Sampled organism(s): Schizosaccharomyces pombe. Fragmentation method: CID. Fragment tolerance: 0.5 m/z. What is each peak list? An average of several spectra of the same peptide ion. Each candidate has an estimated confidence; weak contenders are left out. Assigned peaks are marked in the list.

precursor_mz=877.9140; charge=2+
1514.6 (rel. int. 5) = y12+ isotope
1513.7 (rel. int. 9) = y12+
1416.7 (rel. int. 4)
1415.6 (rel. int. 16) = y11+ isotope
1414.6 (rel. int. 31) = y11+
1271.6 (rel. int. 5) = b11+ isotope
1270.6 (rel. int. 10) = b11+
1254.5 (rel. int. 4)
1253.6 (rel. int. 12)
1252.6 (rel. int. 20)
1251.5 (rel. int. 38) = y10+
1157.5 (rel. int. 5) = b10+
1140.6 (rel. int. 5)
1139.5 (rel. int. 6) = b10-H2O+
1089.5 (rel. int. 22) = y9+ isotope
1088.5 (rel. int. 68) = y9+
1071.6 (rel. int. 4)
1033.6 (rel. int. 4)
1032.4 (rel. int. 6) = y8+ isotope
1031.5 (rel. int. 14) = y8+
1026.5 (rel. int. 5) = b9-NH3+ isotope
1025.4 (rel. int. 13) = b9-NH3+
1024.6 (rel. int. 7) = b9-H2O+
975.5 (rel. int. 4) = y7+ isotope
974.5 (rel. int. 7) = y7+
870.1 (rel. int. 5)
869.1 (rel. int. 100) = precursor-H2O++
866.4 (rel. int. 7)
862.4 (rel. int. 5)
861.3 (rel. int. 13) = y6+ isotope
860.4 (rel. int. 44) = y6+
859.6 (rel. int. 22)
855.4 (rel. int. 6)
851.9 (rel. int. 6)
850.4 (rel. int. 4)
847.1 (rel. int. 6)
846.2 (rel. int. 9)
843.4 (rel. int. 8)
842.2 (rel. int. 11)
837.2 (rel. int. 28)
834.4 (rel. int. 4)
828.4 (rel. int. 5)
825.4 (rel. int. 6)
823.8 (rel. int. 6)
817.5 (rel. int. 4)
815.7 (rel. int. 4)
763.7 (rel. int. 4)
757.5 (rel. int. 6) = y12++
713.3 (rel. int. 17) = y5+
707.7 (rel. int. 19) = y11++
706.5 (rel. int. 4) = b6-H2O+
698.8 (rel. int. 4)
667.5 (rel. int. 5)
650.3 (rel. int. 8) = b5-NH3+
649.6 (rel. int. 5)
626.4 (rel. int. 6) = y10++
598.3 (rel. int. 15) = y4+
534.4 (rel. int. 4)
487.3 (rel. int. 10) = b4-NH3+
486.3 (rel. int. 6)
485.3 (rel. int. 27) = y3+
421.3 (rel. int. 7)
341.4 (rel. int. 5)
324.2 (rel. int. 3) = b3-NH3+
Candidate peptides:
1. QLVYYGGNFDIYM[+15.9949]R, 0.99
Formula: C81H115N19O23S
Calculated mass: 1753.8134 Da
Bonds covered: 10 of 13
Order taken from the database: Q1-L2, Y12-R14